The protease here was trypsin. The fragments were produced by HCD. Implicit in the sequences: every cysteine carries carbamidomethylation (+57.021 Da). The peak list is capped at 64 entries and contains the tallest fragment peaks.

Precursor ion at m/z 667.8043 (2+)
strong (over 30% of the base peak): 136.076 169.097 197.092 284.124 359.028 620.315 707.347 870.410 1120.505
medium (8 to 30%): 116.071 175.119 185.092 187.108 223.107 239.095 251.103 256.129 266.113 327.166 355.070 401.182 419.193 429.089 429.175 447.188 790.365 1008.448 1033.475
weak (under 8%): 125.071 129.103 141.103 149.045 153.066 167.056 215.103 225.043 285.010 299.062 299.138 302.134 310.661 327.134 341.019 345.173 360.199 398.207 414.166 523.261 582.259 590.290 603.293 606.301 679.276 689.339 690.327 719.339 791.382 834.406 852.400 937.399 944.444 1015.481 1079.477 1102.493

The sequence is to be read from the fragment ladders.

In neutral form, the 2+ precursor at m/z 667.8043 has a mass of 1333.594 Da.

y ions: C-terminus first, starting mass water plus a proton (19.018):
y1 175.119: +156.101 = R
y3 360.199: +185.080 = a gap that fits A + N, or G + Q (order open)
y4 523.261: +163.062 = Y
y5 620.315: +97.054 = P
y6 707.347: +87.032 = S
y7 870.410: +163.063 = Y
y8 1033.475: +163.065 = Y
y9 1120.505: +87.030 = S
From: last y ion; to: whole peptide (MH+); difference: 214.10 = a gap that fits D + V (order open)

b series, N-terminal residue first, counted from a proton (1.007):
b2 215.103: +214.096 = a gap that fits D + V (order open)
b3 302.134: +87.031 = S

These singly charged ions give only part of the sequence: [214.096]SYYSPY[185.080]R.

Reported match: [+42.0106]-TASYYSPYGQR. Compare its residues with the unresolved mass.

214.096 Da is [+42.0106]-TA, whose residues add up to 214.095.
185.080 Da is GQ, whose residues add up to 185.080.
Peptide mass: 1333.594 Da (calculated).

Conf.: high, 99%
Ions assigned:
m/z 175.119: y1
m/z 360.199: y3
m/z 523.261: y4
m/z 620.315: y5
m/z 310.661: y5^2
m/z 707.347: y6
m/z 870.410: y7
m/z 1033.475: y8
m/z 1120.505: y9
m/z 215.103: b2
m/z 302.134: b3
m/z 603.293: y5-NH3
m/z 689.339: y6-H2O
m/z 690.327: y6-NH3
m/z 345.173: y6-H2O^2
m/z 852.400: y7-H2O
m/z 1102.493: y9-H2O
m/z 197.092: b2-H2O
m/z 284.124: b3-H2O
m/z 447.188: b4-H2O
m/z 116.071: a1
m/z 187.108: a2
m/z 185.092: int SP
m/z 223.107: int SY-CO
m/z 251.103: int SY
m/z 299.138: int YY-CO
m/z 327.134: int YY
m/z 414.166: int SYY
m/z 136.076: immonium Y